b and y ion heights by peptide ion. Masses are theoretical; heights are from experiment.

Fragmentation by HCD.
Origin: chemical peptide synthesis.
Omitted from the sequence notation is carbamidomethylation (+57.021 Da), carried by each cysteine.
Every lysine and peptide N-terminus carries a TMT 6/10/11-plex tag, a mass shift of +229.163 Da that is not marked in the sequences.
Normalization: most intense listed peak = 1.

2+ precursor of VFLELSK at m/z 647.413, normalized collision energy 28
329.239[1.000] (b1)
376.276[0.220] (y1)
463.308[0.350] (y2)
476.307[0.360] (b2)
576.392[0.430] (y3)
589.391[0.290] (b3)
705.434[0.330] (y4)
718.434[0.300] (b4)
818.518[0.180] (y5)
831.518[0.140] (b5)
918.550[0.070] (b6)
965.587[0.430] (y6)

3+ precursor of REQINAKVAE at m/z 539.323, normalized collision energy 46
148.060[0.438] (y1)
193.639[0.246] (b1^2)
219.098[0.316] (y2)
258.161[0.298] (b2^2)
322.190[0.316] (b3^2)
386.271[0.386] (b1)
435.753[0.772] (b5^2)
471.272[0.175] (b6^2)
515.314[1.000] (b2)
649.901[0.175] (b7^2)
675.424[0.193] (y4)
746.461[0.158] (y5)
756.457[0.158] (b4)
860.504[0.246] (y6)
870.500[0.597] (b5)
941.537[0.982] (b6)

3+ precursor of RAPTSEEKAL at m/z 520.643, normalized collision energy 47
132.102[0.661] (y1)
193.639[0.983] (b1^2)
203.139[0.237] (y2)
229.158[0.339] (b2^2)
277.684[1.000] (b3^2)
328.208[0.932] (b4^2)
371.724[0.237] (b5^2)
386.271[0.780] (b1)
436.245[0.559] (b6^2)
453.261[0.153] (y6^2)
457.308[0.288] (b2)
500.767[0.796] (b7^2)
560.397[0.796] (y3)
689.440[0.576] (y4)
818.482[0.288] (y5)
871.484[0.441] (b6)
905.514[0.271] (y6)
1000.526[0.542] (b7)

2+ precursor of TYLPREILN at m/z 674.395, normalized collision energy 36
133.061[0.120] (y1)
246.145[0.110] (y2)
331.218[0.810] (b1)
430.763[0.190] (b5^2)
494.281[0.320] (b2)
495.285[0.410] (b6^2)
551.827[0.330] (b7^2)
607.365[1.000] (b3)
608.369[0.700] (b8^2)
644.373[0.050] (y5)
704.418[0.020] (b4)
741.425[0.220] (y6)
854.509[0.090] (y7)
1017.573[0.190] (y8)
1102.646[0.090] (b7)

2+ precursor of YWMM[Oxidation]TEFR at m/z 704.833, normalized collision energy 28
175.119[0.240] (y1)
322.187[1.000] (y2)
393.234[0.310] (b1)
451.230[0.060] (y3)
552.278[0.030] (y4)
579.313[0.120] (b2)
699.313[0.030] (y5)
710.353[0.150] (b3)
830.354[0.040] (y6)
857.389[0.040] (b4)
958.436[0.040] (b5)
1016.433[0.080] (y7)
1087.479[0.220] (b6)
1234.547[0.040] (b7)

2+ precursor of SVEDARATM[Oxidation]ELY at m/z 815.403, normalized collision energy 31
182.081[0.040] (y1)
295.165[0.040] (y2)
317.202[0.110] (b1)
416.271[0.070] (b2)
444.243[0.090] (b6^2)
479.761[0.020] (b7^2)
530.285[0.040] (b8^2)
545.313[0.110] (b3)
603.803[0.020] (b9^2)
660.340[1.000] (b4)
668.324[0.190] (b10^2)
724.866[0.140] (b11^2)
731.377[0.080] (b5)
887.478[0.010] (b6)
970.466[0.260] (y8)
1085.493[0.020] (y9)
1214.536[0.020] (y10)
1313.604[0.030] (y11)

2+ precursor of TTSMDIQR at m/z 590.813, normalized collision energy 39
175.119[0.710] (y1)
303.178[0.080] (y2)
331.218[0.170] (b1)
416.262[1.000] (y3)
432.266[0.090] (b2)
519.298[0.180] (b3)
531.289[0.040] (y4)
650.338[0.100] (b4)
662.329[0.030] (y5)
749.361[0.060] (y6)
765.365[0.970] (b5)
850.409[0.100] (y7)
878.449[0.120] (b6)
1006.508[0.090] (b7)

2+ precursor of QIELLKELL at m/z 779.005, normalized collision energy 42
358.229[1.000] (b1)
471.313[0.240] (b2)
592.394[0.330] (b6^2)
600.355[0.740] (b3)
656.916[0.220] (b7^2)
713.440[0.540] (b4)
731.486[0.250] (y4)
826.524[0.410] (b5)
844.570[0.250] (y5)
957.655[0.090] (y6)
1086.697[0.140] (y7)
1199.781[0.120] (y8)

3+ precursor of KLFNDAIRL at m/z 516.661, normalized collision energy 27
294.218[0.148] (b1^2)
350.760[0.185] (b2^2)
424.294[0.185] (b3^2)
472.324[0.444] (y4)
481.315[0.074] (b4^2)
538.829[1.000] (b5^2)
574.347[0.222] (b6^2)
630.889[0.148] (b7^2)
701.394[0.037] (y6)
848.462[0.037] (y7)

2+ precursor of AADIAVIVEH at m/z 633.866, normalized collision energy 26
156.077[1.000] (y1)
285.119[0.220] (y2)
301.207[0.010] (b1)
384.188[0.140] (y3)
487.271[0.070] (b3)
497.272[0.050] (y4)
596.340[0.030] (y5)
600.355[0.020] (b4)
671.393[0.110] (b5)
770.461[0.250] (b6)
780.461[0.020] (y7)
883.545[0.200] (b7)
982.613[0.350] (b8)
1111.656[0.340] (b9)

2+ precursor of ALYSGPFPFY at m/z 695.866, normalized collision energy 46
182.081[0.070] (y1)
301.207[0.830] (b1)
329.150[0.220] (y2)
414.291[0.970] (b2)
426.202[0.040] (y3)
577.355[0.560] (b3)
664.387[0.590] (b4)
721.408[1.000] (b5)
818.461[0.060] (b6)
965.529[0.040] (b7)

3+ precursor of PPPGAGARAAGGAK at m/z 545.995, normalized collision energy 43
327.223[0.100] (b1)
376.276[0.490] (y1)
504.334[0.140] (y3)
561.356[0.400] (y4)
578.350[0.190] (b4)
606.854[0.400] (y12^2)
630.854[0.060] (b13^2)
632.393[0.240] (y5)
649.387[0.120] (b5)
655.381[1.000] (y13^2)
703.430[0.230] (y6)
706.409[0.170] (b6)
777.446[0.110] (b7)
987.590[0.060] (y9)
1212.701[0.110] (y12)
1309.754[0.190] (y13)

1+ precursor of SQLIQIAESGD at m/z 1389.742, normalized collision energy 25
317.202[0.020] (b1)
445.261[0.120] (b2)
558.345[0.280] (b3)
671.429[0.650] (b4)
719.321[0.030] (y7)
799.488[0.730] (b5)
912.572[1.000] (b6)
983.609[0.540] (b7)
1073.547[0.030] (y10)
1112.651[0.650] (b8)
1199.683[0.360] (b9)
1256.705[0.150] (b10)